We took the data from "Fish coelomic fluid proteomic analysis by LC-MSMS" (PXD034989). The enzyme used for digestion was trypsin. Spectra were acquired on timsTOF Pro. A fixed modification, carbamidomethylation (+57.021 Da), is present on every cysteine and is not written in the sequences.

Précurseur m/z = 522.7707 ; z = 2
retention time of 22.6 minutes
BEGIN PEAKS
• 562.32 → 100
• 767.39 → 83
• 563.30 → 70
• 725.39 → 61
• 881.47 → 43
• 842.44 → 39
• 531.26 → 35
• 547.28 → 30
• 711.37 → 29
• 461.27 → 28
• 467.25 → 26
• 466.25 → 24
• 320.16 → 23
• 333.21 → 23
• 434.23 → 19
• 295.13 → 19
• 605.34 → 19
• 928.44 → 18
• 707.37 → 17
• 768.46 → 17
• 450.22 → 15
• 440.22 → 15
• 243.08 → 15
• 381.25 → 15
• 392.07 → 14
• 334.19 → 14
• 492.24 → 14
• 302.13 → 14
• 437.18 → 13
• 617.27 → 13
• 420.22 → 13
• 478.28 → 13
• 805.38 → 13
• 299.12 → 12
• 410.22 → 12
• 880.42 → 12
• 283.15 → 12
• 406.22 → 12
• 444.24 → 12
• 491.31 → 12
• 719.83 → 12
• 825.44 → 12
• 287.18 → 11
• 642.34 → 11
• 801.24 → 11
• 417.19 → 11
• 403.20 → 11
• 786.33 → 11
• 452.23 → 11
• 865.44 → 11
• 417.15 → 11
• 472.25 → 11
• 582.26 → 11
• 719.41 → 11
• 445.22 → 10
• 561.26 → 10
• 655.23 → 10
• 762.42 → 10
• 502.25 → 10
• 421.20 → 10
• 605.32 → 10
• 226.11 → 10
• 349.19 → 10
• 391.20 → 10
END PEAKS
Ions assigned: y3 +VSK (333.21); y4 +Q (461.27); y5 +T (562.32); y6 +Y (725.39); y8 +GV (881.47); b3 +YGV (320.16); y4-NH3 (444.24); y6-H2O (707.37); b8-H2O (880.42); internal-GVYT (421.20); internal-VYTQ (492.24)
Call: YGVYTQVSK (99%)
Molecular formula: C48H73N11O15 | Mass error: -1.8 ppm | Bond coverage: 5 of 8 | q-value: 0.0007 | Residues the ladder does not order: G2-V3, V7-K9